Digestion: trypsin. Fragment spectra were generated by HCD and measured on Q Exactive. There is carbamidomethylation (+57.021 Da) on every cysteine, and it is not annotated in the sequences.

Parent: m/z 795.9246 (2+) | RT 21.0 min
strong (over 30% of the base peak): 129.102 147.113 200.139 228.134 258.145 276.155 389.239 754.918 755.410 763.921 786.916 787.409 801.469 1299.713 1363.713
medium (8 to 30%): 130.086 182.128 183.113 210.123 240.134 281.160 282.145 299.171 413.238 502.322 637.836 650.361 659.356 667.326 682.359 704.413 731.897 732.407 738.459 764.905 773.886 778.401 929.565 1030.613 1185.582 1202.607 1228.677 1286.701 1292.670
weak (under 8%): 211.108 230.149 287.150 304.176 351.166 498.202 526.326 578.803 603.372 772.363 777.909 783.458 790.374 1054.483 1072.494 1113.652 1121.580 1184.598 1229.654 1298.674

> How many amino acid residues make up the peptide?
Its length is 14 residues.

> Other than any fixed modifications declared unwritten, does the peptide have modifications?
Yes - formylation on S4 and oxidation on M5.

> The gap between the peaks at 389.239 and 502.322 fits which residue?
Delta = 113.083; match: leucine or isoleucine (L/I) (residue mass 113.084).

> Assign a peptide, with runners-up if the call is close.
  QVAS[+27.9949]M[+15.9949]TKPTTIIEK [strong, 90%]

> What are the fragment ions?
787.409 precursor-NH3^2 | 801.469 y7 | 786.916 precursor-H2O^2 | 200.139 a2 | 258.145 y2-H2O | 276.155 y2 | 1363.713 y12 | 389.239 y3 | 763.921 precursor-CH4SO^2 | 147.113 y1 | 228.134 b2 | 1299.713 y12-CH4SO | 129.102 y1-H2O | 682.359 y12^2 | 929.565 y8 | 1030.613 y9 | 130.086 y1-NH3 | 650.361 y12-CH4SO^2 | 1292.670 y11 | 282.145 b3-NH3 | 1228.677 y11-CH4SO | 1185.582 b11-NH3 | 299.171 b3 | 210.123 b2-H2O | 704.413 y6 | 731.897 y13^2 | 281.160 b3-H2O | 637.836 y11-H2O^2 | 1202.607 b11 | 502.322 y4 | 413.238 internal-PTTI | 603.372 y5 | 526.326 internal-PTTII | 1072.494 b10-NH3 | 1298.674 b12-NH3 | 1113.652 y10-CH4SO | 211.108 b2-NH3 | 783.458 y7-H2O | 1184.598 b11-H2O | 230.149 internal-TK | 772.363 b7-H2O | 790.374 b7

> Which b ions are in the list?
b2, b3, b7 and b11.

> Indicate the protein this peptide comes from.
Fatty acid-binding protein, heart (FABP3, P05413), residues 32 to 45.

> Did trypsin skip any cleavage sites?
None.